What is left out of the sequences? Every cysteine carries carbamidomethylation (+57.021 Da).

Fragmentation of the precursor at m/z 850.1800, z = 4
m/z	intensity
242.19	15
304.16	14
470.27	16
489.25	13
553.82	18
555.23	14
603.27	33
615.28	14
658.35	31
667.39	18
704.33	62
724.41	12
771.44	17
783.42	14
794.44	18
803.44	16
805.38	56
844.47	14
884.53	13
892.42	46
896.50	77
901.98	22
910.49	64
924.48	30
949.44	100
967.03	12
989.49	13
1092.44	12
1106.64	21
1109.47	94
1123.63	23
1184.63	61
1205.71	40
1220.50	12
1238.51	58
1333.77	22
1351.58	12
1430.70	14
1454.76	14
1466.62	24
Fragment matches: 304.16 y2; 489.25 y4; 555.23 y10^2; 667.39 b12^2; 704.33 y6; 805.38 y7; 892.42 y8; 949.44 y9; 1092.44 y10-NH3; 1109.47 y10; 1123.63 b10; 1220.50 y11-H2O; 1238.51 y11; 1333.77 b12; 1351.58 y12; 1466.62 y13
Peptide matches:
  NIPVTSQNRIPLVQNGTVDIECGSTTNNAER - very likely, 90%
Calculated monoisotopic mass: 3396.6692 Da
Precursor error: +6.4 ppm
Explained intensity: 49%
Cleavages seen: 12 of 30
Measured neutral mass: 3396.691 Da

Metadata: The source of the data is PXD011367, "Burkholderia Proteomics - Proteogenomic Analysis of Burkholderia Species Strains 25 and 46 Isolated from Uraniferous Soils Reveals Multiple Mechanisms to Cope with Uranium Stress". The sample was obtained from Burkholderia sp. H5.7(2011). The sample: strain: SRS-46; genome: SAMN08567954; material: cells; treatment: untreated (no uranium); dose: 0 µM uranium; time: 1 day; medium: 4 M medium with 0.04% yeast extract. Digested with trypsin. Instrument of acquisition: Q Exactive.